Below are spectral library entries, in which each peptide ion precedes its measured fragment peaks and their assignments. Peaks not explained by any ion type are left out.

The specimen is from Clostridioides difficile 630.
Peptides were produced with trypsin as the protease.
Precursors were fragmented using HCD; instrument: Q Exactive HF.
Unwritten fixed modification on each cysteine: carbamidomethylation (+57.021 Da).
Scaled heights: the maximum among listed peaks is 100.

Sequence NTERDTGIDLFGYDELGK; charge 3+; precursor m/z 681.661
120.08, 63 (imm F); 129.10, 10 (y1-H2O); 136.08, 17 (imm Y); 147.11, 8 (y1)
188.10, 5 (a2); 201.12, 14 (ID-CO internal); 204.14, 17 (y2); 216.10, 7 (b2)
229.12, 6 (ID internal); 245.08, 11 (DE internal); 317.22, 17 (y3); 336.12, 7 (GYD internal)
446.26, 8 (y4); 465.16, 7 (GYDE internal); 492.72, 11 (b9-H2O^2); 493.22, 11 (b9-NH3^2)
501.73, 5 (b9^2); 561.29, 10 (y5); 724.35, 11 (y6); 774.34, 25 (b7)
781.37, 62 (y7); 887.42, 12 (b8); 928.44, 40 (y8); 985.43, 8 (b9-NH3)
1002.45, 100 (b9); 1041.52, 5 (y9); 1115.53, 21 (b10)
Conf.: 99%

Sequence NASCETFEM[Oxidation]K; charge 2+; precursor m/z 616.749
129.10, 32 (y1-H2O); 130.09, 8 (y1-NH3); 133.04, 11 (imm C(cam)); 147.11, 18 (y1)
158.09, 100 (a2); 169.06, 17 (b2-NH3); 186.09, 65 (b2); 230.15, 12 (y2-CH4SO)
248.07, 11 (SC internal); 255.11, 14 (b3-H2O); 294.15, 34 (y2); 405.18, 21 (y3-H2O)
423.19, 9 (y3); 506.26, 12 (y4-CH4SO); 570.26, 18 (y4); 607.31, 19 (y5-CH4SO)
671.31, 33 (y5); 782.34, 8 (y6-H2O); 800.35, 21 (y6); 896.38, 31 (y7-CH4SO)
960.38, 18 (y7); 983.41, 51 (y8-CH4SO); 1047.41, 33 (y8)
Conf.: 99%

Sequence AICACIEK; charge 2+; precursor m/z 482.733
129.10, 37 (y1-H2O); 130.09, 21 (y1-NH3); 133.04, 24 (imm C(cam)); 147.11, 24 (y1)
157.13, 100 (a2); 185.13, 12 (b2); 258.14, 12 (y2-H2O); 276.15, 9 (y2)
389.24, 9 (y3); 392.11, 36 (CAC internal); 549.27, 15 (y4); 620.31, 19 (y5)
780.34, 67 (y6)
Conf.: 99%